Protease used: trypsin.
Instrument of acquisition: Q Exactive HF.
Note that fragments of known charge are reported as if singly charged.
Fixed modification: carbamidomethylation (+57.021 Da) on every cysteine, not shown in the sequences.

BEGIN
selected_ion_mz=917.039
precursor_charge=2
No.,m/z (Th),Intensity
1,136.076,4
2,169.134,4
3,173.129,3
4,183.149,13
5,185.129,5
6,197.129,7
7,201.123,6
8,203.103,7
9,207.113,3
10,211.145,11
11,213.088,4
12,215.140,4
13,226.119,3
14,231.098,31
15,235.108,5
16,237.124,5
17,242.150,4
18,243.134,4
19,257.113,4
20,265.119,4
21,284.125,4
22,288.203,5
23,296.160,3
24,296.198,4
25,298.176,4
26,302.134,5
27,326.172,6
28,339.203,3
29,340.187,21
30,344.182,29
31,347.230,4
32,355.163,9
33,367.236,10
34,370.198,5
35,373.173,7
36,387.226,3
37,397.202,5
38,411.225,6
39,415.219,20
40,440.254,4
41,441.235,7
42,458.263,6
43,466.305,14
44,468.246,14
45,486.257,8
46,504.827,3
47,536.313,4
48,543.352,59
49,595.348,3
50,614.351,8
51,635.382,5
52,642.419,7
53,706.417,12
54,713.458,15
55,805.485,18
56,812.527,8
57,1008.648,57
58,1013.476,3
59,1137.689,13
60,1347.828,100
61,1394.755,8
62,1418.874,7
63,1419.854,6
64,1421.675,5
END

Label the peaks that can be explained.
1347.828 is y13, 543.352 is y5, 1008.648 is y10, 231.098 is b2, 344.182 is b3, 340.187 is internal PIE, 415.219 is b4, 713.458 is y7, 468.246 is b5-H2O, 466.305 is internal PVVAV, 183.149 is internal PI-CO, 1137.689 is y11, 211.145 is internal PI, 367.236 is internal PVVA, 812.527 is y8, 486.257 is b5, 203.103 is a2, 642.419 is y6, 197.129 is internal PV, 1418.874 is y14, 326.172 is b3-H2O, 458.263 is a5, 201.123 is internal VT, 411.225 is internal APIE, 185.129 is internal LA, 635.382 is internal PIEPVV, 536.313 is internal PIEPV, 243.134 is internal EL, 215.140 is internal EL-CO, 298.176 is internal PVT, 213.088 is b2-H2O, 347.230 is y3, 169.134 is internal PV-CO, 296.198 is internal PVV, 173.129 is internal VT-CO, 387.226 is a4, 504.827 is y10++

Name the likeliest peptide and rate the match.
TELAAPIEPVVAVPVTVK (confidence 99%)

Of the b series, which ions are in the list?
b2, b3, b4 and b5.

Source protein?
Reticulon-like protein (SMACR_00989, A0A8S8ZN34), residues 335 to 352.

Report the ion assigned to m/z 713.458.
m/z 713.458 is due to y7, that is, the last 7 residues (AVPVTVK), charge 1+.

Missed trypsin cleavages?
The peptide contains none.